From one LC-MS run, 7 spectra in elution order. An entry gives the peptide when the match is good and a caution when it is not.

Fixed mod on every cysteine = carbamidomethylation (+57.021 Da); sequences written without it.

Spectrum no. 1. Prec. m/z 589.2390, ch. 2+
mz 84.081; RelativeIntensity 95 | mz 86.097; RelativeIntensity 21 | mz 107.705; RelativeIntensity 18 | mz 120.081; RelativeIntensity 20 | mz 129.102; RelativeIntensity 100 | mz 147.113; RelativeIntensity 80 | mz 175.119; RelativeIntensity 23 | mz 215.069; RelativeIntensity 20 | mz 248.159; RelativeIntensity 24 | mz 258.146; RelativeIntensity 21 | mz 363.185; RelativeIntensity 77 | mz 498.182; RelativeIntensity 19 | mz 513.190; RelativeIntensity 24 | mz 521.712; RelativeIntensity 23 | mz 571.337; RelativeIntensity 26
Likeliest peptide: unknown

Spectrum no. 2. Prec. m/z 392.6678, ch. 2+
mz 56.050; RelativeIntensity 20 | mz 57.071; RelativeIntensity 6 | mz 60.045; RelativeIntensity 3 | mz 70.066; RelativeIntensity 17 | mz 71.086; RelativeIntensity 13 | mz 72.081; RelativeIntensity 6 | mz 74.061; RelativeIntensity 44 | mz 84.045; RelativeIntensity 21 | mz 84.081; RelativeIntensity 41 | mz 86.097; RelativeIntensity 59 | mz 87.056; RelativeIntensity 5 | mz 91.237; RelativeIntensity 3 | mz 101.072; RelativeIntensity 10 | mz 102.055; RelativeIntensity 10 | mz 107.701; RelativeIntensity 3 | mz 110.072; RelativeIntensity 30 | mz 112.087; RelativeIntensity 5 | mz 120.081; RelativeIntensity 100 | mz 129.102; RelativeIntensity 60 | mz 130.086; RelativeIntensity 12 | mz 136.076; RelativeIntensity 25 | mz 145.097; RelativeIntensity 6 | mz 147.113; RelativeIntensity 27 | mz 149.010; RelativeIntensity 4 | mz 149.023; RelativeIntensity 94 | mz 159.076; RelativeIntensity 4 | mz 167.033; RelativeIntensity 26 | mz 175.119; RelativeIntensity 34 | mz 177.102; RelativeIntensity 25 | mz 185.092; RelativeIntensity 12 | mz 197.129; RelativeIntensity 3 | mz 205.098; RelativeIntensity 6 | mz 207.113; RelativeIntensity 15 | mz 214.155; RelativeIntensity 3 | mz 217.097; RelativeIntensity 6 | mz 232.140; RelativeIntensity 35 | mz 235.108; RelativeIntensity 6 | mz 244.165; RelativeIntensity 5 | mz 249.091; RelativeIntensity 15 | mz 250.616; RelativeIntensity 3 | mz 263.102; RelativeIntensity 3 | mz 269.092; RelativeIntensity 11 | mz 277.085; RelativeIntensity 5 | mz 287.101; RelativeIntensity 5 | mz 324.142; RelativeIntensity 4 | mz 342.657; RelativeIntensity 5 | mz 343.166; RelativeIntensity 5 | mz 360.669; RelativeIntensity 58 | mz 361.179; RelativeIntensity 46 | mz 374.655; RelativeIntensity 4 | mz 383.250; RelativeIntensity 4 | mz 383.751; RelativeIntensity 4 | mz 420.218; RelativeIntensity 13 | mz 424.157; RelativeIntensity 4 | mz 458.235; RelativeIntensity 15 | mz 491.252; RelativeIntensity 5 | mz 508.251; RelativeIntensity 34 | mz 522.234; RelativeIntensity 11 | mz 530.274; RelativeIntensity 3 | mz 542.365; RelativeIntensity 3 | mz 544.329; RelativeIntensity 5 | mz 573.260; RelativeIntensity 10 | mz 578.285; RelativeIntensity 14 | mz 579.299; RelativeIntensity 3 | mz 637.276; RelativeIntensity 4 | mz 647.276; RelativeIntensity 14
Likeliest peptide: not identified

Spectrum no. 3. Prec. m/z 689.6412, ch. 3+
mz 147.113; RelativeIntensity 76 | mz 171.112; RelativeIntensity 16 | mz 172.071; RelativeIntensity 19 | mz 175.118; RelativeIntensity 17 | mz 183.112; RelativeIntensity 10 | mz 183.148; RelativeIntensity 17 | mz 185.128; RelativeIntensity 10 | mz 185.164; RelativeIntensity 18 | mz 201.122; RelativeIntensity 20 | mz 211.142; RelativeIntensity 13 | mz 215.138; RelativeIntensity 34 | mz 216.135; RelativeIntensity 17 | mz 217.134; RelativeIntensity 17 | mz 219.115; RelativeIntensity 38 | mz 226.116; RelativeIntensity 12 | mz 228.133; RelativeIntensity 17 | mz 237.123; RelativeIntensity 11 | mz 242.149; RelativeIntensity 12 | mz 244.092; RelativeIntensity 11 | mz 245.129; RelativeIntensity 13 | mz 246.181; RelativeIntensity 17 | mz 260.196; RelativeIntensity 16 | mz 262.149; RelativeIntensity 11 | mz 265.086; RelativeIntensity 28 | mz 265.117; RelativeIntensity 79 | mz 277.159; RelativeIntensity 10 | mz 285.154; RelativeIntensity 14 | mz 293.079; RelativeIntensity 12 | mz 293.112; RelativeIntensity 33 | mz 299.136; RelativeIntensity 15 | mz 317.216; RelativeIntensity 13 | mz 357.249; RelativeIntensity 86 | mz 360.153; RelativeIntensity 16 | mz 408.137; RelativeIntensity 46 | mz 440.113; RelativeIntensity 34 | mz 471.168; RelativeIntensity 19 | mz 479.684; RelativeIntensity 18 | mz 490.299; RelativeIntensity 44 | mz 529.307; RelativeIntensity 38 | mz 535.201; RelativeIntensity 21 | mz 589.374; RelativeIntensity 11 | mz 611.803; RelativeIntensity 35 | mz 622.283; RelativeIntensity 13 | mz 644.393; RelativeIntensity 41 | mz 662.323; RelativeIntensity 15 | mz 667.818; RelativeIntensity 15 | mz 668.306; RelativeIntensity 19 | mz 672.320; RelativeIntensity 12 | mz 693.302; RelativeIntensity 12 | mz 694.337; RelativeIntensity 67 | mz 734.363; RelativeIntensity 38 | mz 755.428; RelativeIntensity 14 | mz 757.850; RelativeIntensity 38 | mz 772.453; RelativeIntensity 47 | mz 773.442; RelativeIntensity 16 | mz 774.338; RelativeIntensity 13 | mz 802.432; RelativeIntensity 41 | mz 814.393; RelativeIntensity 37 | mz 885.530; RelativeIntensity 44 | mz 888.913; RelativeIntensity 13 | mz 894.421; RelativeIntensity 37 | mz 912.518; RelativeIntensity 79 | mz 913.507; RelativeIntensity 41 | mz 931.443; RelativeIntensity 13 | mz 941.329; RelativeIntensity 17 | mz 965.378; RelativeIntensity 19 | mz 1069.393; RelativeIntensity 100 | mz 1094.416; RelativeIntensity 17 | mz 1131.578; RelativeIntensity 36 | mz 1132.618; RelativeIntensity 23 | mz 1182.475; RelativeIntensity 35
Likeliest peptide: unassigned

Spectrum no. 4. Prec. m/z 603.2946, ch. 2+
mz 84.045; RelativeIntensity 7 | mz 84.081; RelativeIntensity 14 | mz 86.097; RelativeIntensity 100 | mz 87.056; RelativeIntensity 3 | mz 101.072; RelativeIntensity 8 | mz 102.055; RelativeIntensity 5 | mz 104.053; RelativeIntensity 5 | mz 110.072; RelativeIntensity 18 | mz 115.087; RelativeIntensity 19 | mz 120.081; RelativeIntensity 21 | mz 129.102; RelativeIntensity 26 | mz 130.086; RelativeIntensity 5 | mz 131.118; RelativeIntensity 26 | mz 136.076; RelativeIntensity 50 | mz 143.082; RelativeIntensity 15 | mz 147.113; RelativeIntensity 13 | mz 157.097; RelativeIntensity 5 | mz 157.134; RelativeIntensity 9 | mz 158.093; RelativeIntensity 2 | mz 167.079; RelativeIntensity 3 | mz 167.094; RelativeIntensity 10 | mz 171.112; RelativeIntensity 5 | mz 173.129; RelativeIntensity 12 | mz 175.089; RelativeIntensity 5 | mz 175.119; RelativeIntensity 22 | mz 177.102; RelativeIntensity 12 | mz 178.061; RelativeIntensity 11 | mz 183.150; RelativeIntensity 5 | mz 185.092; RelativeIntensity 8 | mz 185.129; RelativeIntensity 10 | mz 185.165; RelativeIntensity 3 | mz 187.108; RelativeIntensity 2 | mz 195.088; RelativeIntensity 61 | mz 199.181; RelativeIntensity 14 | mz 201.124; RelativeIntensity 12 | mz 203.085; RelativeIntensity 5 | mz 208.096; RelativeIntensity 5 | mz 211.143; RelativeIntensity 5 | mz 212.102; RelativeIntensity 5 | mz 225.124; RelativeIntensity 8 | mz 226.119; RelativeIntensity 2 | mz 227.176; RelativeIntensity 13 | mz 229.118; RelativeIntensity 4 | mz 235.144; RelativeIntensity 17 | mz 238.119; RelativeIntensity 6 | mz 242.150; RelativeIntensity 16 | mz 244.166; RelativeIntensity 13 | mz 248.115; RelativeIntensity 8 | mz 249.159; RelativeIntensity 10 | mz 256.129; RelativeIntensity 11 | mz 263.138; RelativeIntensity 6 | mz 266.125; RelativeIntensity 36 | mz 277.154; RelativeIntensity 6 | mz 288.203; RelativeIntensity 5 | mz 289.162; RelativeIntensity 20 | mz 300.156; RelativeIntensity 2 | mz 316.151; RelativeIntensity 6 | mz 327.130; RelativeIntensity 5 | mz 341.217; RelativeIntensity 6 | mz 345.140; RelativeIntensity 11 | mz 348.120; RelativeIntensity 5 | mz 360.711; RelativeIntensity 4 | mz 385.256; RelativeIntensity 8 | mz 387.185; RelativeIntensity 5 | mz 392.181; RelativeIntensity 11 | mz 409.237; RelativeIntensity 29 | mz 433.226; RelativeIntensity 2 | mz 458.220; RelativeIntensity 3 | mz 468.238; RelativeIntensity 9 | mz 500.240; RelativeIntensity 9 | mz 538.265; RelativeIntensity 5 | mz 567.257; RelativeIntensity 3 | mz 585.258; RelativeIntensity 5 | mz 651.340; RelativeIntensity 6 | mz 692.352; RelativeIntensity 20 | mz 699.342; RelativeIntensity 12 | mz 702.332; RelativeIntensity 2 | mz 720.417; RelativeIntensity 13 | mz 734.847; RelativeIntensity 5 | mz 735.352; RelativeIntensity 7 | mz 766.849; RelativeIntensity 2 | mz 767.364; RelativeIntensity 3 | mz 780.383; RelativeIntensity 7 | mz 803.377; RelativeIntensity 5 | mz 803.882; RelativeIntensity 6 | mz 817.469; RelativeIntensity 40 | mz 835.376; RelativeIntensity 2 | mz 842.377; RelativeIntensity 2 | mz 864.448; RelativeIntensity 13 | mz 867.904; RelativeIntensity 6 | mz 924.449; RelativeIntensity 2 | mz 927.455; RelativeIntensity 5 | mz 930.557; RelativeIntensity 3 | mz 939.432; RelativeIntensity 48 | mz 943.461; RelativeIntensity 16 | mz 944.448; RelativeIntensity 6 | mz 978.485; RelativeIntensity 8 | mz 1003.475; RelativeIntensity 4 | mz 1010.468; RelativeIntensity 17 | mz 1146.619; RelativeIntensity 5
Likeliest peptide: VYYELYAER
P(correct): 65%
Alternatives: something unlisted (35%)
Peak labels:
175.119,y1
538.265,y4
651.340,y5
780.383,y6
943.461,y7
263.138,b2
158.093,y1-NH3
235.144,a2
84.045,E-H2O immonium
86.097,L/I immonium
102.055,E immonium
136.076,Y immonium
Probable second peptide in the scan: AASDIAMTDLPPTHPIR (3+, m/z 602.64): b2 143.082, y2 288.203, b4 345.140, y3 385.256, b5 458.220, y6 720.417, y7 817.469, y10 1146.619

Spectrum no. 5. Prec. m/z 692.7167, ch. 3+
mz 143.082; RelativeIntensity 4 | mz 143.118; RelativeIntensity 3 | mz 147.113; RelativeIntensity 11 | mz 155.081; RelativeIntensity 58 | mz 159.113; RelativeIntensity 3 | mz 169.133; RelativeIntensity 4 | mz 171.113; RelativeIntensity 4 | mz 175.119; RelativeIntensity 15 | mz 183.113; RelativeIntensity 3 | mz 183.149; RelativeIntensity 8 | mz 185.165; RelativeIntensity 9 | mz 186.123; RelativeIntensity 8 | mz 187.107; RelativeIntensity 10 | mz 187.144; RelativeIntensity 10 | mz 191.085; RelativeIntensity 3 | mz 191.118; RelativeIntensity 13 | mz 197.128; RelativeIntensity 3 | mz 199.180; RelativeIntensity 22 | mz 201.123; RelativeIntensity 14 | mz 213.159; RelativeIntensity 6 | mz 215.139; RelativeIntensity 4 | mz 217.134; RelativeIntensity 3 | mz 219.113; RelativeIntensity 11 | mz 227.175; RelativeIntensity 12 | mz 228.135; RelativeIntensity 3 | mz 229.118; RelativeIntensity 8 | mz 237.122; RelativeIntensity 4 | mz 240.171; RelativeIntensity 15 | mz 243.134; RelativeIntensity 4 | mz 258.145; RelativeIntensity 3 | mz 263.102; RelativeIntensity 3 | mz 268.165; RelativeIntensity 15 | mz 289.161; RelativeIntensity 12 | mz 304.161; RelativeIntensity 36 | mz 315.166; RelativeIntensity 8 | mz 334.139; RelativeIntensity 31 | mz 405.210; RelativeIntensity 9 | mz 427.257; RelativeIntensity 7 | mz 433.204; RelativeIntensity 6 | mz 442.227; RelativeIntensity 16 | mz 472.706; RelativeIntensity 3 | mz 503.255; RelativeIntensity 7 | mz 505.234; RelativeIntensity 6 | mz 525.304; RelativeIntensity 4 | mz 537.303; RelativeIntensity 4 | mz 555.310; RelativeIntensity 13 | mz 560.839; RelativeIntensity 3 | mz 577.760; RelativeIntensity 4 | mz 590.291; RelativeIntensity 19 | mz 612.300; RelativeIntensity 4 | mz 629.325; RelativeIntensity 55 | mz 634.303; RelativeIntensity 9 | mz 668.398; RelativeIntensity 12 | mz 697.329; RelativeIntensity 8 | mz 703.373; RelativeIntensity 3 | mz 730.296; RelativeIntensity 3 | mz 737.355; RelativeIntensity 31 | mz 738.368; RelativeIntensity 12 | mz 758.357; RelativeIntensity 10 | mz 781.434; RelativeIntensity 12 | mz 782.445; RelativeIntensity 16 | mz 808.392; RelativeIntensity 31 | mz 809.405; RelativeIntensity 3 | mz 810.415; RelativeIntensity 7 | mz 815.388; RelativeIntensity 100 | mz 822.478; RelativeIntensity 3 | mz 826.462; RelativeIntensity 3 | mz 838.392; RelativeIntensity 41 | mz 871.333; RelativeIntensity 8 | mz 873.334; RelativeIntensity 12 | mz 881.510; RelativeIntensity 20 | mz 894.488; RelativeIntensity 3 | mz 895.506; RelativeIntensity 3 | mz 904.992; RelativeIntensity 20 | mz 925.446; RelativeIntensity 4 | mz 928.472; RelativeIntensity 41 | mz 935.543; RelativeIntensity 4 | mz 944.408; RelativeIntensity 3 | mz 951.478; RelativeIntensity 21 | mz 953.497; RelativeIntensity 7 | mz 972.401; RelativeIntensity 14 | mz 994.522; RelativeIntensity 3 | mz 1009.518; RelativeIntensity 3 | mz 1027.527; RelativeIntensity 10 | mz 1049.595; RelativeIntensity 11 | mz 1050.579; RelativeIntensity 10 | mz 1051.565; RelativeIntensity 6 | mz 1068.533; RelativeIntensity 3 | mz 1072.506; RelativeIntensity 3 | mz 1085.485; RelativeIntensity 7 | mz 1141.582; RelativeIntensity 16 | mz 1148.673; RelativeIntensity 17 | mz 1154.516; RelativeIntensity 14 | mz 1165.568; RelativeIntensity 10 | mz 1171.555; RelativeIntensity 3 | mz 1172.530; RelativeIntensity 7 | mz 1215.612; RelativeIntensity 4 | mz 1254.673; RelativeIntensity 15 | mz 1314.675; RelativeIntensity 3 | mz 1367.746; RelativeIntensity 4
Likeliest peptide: no peptide assigned
Several fragments fit a peptide of similar m/z: FEDHTQDVLSVAFSVDNR (3+, m/z 693.66): y1 175.119, y2 289.161, y4 503.255, y5 590.291, y6 737.355, y7 808.392, b7 873.334, b8 972.401, b9 1085.485, b10 1172.530

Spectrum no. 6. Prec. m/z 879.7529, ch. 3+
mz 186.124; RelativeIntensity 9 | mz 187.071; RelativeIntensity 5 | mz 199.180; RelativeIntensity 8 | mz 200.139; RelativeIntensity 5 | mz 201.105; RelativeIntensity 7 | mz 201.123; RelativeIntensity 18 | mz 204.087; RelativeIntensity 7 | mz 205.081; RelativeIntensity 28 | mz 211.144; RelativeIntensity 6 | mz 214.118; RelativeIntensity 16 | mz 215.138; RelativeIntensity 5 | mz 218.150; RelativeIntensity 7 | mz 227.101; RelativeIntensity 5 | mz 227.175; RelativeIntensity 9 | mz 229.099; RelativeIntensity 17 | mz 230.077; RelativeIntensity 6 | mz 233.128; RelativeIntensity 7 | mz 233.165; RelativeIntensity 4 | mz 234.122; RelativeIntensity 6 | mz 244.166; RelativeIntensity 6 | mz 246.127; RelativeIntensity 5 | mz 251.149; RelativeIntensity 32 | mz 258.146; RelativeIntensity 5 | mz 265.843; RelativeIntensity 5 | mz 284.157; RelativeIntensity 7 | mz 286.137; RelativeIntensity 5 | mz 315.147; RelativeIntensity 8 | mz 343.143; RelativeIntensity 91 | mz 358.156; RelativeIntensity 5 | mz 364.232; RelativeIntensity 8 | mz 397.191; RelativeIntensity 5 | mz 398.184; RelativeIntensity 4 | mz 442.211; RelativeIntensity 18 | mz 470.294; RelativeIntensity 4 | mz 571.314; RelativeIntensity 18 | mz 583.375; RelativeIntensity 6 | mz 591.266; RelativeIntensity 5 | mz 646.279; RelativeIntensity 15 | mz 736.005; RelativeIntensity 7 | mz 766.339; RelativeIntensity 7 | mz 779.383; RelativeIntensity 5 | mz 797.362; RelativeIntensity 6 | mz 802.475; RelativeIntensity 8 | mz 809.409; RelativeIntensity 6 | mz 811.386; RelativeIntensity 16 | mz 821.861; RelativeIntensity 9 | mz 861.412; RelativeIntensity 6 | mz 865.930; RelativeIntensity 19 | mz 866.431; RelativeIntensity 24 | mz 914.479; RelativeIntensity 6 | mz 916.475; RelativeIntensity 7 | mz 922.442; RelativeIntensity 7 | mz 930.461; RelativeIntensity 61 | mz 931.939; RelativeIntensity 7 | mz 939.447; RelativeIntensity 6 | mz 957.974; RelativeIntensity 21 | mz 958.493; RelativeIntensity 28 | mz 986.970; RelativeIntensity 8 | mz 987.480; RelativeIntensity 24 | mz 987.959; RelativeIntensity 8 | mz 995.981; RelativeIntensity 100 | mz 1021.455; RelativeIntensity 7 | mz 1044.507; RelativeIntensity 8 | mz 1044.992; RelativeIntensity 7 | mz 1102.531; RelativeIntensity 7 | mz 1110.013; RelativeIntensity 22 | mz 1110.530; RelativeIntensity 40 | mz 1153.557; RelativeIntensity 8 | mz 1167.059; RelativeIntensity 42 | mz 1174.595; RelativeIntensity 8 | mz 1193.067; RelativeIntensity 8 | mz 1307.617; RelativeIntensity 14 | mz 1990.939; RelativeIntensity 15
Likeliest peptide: not identified

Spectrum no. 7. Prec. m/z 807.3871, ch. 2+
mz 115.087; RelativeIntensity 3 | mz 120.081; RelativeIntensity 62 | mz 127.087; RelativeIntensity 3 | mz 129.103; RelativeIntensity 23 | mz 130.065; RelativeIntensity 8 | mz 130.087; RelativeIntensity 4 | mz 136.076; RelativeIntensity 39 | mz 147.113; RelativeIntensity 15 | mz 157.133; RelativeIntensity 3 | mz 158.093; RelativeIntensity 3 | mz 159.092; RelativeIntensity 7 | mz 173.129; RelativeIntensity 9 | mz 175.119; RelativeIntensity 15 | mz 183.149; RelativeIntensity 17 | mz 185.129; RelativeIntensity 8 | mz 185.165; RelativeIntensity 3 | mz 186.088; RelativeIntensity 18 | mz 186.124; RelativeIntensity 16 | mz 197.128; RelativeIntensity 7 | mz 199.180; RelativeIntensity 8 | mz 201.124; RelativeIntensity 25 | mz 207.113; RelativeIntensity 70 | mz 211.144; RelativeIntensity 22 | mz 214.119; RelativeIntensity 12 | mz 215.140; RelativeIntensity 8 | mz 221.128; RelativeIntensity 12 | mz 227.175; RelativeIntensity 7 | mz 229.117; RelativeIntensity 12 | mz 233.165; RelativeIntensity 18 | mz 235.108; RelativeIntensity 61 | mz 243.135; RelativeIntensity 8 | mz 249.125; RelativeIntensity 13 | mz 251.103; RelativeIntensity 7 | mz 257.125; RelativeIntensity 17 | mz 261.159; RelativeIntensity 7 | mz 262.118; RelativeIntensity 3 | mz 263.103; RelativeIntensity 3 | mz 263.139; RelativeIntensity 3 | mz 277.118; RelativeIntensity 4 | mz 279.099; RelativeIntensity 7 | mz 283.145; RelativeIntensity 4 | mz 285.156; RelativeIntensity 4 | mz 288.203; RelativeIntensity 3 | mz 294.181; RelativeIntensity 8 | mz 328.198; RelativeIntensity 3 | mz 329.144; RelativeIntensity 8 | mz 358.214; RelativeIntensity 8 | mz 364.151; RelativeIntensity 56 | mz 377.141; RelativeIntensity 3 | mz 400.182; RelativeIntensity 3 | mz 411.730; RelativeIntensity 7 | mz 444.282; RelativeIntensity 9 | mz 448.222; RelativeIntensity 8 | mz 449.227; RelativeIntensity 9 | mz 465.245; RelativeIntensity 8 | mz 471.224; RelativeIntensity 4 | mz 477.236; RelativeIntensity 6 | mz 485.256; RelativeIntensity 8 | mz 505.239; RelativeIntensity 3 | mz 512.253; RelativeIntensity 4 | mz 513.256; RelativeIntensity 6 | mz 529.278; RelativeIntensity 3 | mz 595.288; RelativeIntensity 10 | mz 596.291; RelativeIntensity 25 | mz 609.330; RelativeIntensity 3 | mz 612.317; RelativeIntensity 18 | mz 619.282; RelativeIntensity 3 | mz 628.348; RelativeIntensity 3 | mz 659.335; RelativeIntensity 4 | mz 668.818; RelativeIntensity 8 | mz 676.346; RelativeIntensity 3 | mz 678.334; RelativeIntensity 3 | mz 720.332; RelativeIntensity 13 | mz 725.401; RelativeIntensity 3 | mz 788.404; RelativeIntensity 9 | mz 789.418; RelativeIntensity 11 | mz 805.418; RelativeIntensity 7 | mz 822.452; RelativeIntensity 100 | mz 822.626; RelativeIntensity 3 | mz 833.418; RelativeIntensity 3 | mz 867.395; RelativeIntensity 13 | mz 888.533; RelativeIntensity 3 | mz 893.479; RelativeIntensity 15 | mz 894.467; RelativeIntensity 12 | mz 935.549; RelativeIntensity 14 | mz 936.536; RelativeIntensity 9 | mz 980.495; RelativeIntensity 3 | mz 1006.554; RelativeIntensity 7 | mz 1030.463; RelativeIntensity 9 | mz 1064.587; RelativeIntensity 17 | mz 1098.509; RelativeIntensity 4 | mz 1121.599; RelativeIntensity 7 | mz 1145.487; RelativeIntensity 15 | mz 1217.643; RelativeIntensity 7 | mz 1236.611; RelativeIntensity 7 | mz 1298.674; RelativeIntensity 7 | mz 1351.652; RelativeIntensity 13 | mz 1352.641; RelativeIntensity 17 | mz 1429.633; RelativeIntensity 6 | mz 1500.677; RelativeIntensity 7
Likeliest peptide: not identified

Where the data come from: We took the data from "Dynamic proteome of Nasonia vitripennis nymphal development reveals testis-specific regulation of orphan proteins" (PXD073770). Organism: Nasonia vitripennis. Enzyme: trypsin. Instrument for these spectra: Q Exactive HF.